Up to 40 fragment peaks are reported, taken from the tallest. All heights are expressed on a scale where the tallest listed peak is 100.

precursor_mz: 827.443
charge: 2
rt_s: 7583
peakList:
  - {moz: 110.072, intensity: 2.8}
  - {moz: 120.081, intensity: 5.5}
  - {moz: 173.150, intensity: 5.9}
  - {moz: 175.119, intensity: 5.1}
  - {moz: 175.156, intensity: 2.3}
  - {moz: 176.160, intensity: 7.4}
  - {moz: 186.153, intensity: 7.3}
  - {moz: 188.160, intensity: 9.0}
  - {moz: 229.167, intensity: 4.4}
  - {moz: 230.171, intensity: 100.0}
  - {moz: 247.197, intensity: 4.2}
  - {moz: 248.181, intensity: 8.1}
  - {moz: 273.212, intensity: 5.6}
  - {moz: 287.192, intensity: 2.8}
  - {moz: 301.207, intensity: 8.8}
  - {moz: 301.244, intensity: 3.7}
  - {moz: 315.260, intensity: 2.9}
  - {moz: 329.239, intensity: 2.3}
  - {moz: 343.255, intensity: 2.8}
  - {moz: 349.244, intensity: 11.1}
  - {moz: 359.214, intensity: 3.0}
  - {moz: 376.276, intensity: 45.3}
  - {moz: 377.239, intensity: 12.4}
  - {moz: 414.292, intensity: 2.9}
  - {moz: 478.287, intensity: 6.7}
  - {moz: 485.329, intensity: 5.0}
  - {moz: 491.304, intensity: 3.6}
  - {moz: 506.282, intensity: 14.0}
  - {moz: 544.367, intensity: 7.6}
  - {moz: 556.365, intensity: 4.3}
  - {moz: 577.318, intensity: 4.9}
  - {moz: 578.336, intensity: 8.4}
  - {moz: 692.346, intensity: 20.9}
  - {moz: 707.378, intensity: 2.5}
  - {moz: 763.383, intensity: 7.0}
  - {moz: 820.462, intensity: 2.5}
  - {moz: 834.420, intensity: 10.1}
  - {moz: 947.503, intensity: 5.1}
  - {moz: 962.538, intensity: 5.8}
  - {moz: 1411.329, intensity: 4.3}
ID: [+229.1629]-FEADAALESDK[+229.1629] (secure, 99%)
Molecular formula: C67[13C]8H118N14[15N]2O25
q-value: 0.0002
Order not shown by the fragments: none
Peak assignments:
376.276  y1
491.304  y2
578.336  y3
707.378  y4
820.462  y5
962.538  y7
377.239  b1
506.282  b2
577.318  b3
692.346  b4
763.383  b5
834.420  b6
947.503  b7
349.244  a1
478.287  a2
120.081  imm(F)
230.171  cleaved tag

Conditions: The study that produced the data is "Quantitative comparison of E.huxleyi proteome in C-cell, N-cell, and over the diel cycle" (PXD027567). Biological source: Emiliania huxleyi. Proteins were proteolysed with trypsin. Measured on Q Exactive HF (HCD).